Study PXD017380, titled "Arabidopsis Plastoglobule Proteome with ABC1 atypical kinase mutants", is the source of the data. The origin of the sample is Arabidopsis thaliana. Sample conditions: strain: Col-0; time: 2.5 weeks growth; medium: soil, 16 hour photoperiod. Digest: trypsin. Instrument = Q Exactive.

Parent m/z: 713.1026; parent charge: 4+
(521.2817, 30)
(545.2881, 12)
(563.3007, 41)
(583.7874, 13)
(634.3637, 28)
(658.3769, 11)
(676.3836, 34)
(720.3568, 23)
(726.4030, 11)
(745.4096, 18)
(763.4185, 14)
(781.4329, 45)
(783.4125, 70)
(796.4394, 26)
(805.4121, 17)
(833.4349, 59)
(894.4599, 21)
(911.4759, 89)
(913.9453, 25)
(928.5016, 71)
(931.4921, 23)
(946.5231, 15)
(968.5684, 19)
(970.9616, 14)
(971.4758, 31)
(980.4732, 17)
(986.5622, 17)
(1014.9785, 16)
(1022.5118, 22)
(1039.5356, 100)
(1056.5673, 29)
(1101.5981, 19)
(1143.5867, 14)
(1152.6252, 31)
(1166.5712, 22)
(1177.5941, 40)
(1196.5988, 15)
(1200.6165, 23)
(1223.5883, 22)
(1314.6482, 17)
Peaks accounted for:
m/z 521.2817: y4
m/z 634.3637: y5 +I
m/z 781.4329: y6 +F
m/z 928.5016: y7 +F
m/z 1056.5673: y8 +Q
m/z 1143.5867: y9 +S
m/z 1200.6165: y10 +G
m/z 1314.6482: y11 +N
m/z 563.3007: b6
m/z 676.3836: b7 +L
m/z 763.4185: b8 +S
m/z 1166.5712: b12
m/z 583.7874: b12^2
m/z 1223.5883: b13 +G
m/z 911.4759: y7-17
m/z 1039.5356: y8-17
m/z 545.2881: b6-18
m/z 658.3769: b7-18
m/z 745.4096: b8-18
Ranked matches:
1. HTGPGILSM[Oxidation]ANAGPNTNGSQFFIC[Propionamide]TVK (prob. 0.70)